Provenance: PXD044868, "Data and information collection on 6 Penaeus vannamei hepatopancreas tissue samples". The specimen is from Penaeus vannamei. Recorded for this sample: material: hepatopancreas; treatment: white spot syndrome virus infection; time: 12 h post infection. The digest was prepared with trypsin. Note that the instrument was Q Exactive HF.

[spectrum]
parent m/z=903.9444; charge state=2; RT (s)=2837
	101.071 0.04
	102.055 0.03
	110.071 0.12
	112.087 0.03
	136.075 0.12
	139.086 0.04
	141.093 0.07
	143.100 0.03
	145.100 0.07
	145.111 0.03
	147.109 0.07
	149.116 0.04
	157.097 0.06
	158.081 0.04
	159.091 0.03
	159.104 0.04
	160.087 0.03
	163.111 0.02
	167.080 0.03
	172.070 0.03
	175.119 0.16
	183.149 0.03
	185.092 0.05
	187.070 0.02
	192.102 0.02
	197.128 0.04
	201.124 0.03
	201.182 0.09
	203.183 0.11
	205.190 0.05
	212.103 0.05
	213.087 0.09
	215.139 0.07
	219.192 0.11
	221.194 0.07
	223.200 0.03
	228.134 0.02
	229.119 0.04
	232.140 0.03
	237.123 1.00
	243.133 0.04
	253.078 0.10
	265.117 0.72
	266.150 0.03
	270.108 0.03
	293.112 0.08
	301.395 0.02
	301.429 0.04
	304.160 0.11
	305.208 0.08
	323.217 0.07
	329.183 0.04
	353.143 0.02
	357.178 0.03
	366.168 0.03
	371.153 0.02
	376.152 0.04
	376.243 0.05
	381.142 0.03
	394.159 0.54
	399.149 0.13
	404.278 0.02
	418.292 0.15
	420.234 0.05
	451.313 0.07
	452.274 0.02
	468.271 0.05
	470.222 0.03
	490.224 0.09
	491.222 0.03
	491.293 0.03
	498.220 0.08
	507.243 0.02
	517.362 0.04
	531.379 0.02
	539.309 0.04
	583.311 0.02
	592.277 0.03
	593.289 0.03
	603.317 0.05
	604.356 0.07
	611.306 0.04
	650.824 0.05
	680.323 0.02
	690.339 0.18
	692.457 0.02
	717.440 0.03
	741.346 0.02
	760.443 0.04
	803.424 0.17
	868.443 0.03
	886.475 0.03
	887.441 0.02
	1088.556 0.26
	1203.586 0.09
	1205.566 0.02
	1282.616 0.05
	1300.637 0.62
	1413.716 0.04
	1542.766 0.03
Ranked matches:
#1 TYELPDGEVISLGEER	confident, 99%
Elemental formula: C78H123N19O30 | Intensity explained: 64% | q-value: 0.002
Peak annotations:
* 102.055 = E immonium
* 112.087 = R-17 immonium
* 136.075 = Y immonium
* 175.119 = y1
* 185.092 = PD-28 internal
* 187.070 = GE internal
* 201.124 = IS internal
* 213.087 = PD internal
* 215.139 = EL-28 internal
* 229.119 = EV internal
* 237.123 = a2
* 243.133 = EL internal
* 265.117 = b2
* 270.108 = PDG internal
* 293.112 = YE internal
* 304.160 = y2
* 366.168 = a3
* 376.152 = b3-18
* 394.159 = b3
* 399.149 = PDGE internal
* 490.224 = y4
* 498.220 = PDGEV internal
* 507.243 = b4
* 593.289 = y11-18^2+
* 611.306 = PDGEVI internal
* 650.824 = y12^2+
* 690.339 = y6
* 803.424 = y7
* 1088.556 = y10
* 1203.586 = y11
* 1282.616 = y12-18
* 1300.637 = y12
* 1413.716 = y13
* 1542.766 = y14